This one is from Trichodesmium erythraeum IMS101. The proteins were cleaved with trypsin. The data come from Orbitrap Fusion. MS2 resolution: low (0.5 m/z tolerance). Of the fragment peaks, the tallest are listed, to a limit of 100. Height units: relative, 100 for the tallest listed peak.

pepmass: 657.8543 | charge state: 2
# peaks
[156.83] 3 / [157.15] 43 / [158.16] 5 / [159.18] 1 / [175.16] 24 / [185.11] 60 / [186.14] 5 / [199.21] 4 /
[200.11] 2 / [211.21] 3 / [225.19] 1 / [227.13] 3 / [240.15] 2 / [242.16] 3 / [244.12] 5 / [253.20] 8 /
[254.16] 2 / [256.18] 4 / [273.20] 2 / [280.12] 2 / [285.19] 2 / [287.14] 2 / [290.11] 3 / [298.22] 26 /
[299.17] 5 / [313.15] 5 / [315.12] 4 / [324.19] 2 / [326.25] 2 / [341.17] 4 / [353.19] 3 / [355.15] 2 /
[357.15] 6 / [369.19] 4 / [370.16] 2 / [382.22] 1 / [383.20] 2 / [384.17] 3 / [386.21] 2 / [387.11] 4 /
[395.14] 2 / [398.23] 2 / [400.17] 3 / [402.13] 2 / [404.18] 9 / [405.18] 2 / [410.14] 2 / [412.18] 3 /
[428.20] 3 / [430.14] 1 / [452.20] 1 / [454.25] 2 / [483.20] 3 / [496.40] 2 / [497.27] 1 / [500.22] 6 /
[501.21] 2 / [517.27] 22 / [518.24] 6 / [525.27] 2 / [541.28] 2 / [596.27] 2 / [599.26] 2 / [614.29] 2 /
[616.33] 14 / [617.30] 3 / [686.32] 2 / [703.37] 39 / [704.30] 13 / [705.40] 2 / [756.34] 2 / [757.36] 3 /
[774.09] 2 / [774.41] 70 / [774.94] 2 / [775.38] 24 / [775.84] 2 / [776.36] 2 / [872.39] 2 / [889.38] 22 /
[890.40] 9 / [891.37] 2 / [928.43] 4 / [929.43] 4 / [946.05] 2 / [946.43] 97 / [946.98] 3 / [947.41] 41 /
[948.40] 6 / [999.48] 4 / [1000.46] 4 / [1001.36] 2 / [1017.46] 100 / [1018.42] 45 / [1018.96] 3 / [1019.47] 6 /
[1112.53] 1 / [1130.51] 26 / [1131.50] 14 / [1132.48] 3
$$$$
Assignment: ALLAGDASVLNDR
Confidence: 99%
Modifications: none
Calculated monoisotopic mass: 1313.6939 Da
Explained intensity: 74%
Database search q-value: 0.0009
Precursor neutral mass: 1313.694 Da
Marked peaks:
1017.46: y10+
946.43: y9+
774.41: y7+
185.11: b2+
1018.42: y10+ M+1
157.15: a2+
703.37: y6+
1130.51: y11+
298.22: b3+
175.16: y1+
889.38: y8+
517.27: y4+
1131.50: y11+ M+1
616.33: y5+
704.30: y6+ M+1
404.18: y3+
890.40: y8+ M+1
518.24: y4+ M+1
1000.46: y10-NH3+
929.43: y9-NH3+
341.17: a4+
928.43: y9-H2O+
369.19: b4+
999.48: y10-H2O+
387.11: y3-NH3+
290.11: y2+
617.30: y5+ M+1
757.36: y7-NH3+
386.21: y3-H2O+
273.20: y2-NH3+
756.34: y7-H2O+
686.32: y6-NH3+
398.23: a5+
405.18: y3+ M+1
1001.36: y10-NH3+ M+1
541.28: b6+